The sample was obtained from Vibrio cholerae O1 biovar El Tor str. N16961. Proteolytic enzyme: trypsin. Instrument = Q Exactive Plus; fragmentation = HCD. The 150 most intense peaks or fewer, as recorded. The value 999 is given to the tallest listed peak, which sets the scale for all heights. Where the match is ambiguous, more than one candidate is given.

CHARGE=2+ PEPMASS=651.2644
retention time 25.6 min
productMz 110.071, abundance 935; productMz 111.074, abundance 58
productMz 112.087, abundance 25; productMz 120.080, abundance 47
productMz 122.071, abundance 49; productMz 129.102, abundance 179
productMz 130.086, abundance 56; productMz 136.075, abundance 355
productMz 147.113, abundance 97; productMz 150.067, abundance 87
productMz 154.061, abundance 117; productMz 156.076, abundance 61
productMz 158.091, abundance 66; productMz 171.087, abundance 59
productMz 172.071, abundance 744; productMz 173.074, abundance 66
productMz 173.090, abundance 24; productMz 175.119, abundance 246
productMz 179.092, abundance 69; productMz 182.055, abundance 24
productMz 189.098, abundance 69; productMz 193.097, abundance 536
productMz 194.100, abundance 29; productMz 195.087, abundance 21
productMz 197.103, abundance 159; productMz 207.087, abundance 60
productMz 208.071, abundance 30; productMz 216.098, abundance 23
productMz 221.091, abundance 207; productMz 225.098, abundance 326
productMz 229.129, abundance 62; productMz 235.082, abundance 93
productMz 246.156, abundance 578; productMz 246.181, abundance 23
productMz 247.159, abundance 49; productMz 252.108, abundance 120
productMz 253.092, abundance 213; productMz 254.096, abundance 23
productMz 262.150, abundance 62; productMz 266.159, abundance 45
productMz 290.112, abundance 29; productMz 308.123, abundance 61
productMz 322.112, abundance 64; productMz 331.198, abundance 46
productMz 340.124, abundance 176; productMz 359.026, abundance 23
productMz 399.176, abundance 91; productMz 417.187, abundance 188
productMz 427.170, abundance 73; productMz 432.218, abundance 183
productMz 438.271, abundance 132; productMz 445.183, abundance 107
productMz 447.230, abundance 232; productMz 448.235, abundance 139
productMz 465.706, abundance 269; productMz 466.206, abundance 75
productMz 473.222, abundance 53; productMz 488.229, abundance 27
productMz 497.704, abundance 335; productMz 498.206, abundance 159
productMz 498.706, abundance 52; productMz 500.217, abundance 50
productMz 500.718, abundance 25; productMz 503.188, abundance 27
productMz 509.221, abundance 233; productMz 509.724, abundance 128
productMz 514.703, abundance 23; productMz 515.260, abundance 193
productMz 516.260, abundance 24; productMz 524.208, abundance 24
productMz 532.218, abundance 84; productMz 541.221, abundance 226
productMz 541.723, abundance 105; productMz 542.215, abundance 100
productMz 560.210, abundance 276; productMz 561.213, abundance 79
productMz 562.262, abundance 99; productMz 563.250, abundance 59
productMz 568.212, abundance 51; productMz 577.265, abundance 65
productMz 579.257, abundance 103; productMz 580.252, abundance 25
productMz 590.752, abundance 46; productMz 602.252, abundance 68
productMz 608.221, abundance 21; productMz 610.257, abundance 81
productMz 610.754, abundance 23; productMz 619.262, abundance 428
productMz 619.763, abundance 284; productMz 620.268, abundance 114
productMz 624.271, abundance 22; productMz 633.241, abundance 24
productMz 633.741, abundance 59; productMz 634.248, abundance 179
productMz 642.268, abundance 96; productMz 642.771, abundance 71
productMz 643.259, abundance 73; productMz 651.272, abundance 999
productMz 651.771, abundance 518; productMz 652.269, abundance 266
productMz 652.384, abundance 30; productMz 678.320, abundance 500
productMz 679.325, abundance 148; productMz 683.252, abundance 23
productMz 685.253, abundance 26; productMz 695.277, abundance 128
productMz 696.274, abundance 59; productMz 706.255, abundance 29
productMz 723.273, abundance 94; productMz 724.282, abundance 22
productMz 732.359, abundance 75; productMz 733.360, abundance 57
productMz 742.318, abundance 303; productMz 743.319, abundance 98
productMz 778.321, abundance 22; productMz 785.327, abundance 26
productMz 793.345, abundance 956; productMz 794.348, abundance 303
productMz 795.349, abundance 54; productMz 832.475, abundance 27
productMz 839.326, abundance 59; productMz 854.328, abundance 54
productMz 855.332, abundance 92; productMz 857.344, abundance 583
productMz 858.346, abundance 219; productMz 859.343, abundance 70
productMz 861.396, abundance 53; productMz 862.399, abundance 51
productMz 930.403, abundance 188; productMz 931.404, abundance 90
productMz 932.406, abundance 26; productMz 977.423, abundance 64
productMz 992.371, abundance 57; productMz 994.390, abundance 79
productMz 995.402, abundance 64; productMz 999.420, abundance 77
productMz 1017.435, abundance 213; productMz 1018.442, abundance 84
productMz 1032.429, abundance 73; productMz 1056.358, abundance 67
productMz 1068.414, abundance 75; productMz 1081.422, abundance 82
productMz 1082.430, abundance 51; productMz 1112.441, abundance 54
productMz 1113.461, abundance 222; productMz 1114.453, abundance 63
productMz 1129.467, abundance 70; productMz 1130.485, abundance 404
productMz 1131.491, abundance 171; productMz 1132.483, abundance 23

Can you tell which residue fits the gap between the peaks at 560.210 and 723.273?
The step is 163.063; tyrosine (Y) has residue mass 163.063 and matches it.

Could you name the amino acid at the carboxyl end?
It is arginine (R).

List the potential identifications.
GYSHDYM[Oxidation]GEAR
Probability: 0.99

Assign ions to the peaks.
mz,ion
175.119,y1
246.156,y2
432.218,y4
579.257,y5
742.318,y6
857.344,y7
497.704,y8++
1081.422,y9
541.221,y9++
221.091,b2
308.123,b3
445.183,b4
560.210,b5
723.273,b6
1056.358,b9
158.091,y1-NH3
229.129,y2-NH3
515.260,y5-CH4SO
678.320,y6-CH4SO
793.345,y7-CH4SO
839.326,y7-H2O
930.403,y8-CH4SO
465.706,y8-CH4SO++
1017.435,y9-CH4SO
509.221,y9-CH4SO++
532.218,y9-H2O++
290.112,b3-H2O
427.170,b4-H2O
992.371,b9-CH4SO
193.097,a2
417.187,a4
695.277,a6
619.262,p-CH4SO++
322.112,int SHD-H2O
340.124,int SHD
503.188,int YSHD
110.071,imm H
112.087,imm R-NH3
136.075,imm Y
111.074,imm H M+1
194.100,a2 M+1
247.159,y2 M+1
466.206,y8-CH4SO++ M+1
498.206,y8++ M+1
498.706,y8++ M+2
509.724,y9-CH4SO++ M+1
516.260,y5-CH4SO M+1
541.723,y9++ M+1
561.213,b5 M+1
619.763,p-CH4SO++ M+1
620.268,p-CH4SO++ M+2
679.325,y6-CH4SO M+1
724.282,b6 M+1
743.319,y6 M+1
794.348,y7-CH4SO M+1
795.349,y7-CH4SO M+2
858.346,y7 M+1
859.343,y7 M+2
931.404,y8-CH4SO M+1
932.406,y8-CH4SO M+2
1018.442,y9-CH4SO M+1
1082.430,y9 M+1

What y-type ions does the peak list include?
y1, y2, y4, y5, y6, y7, y8 and y9.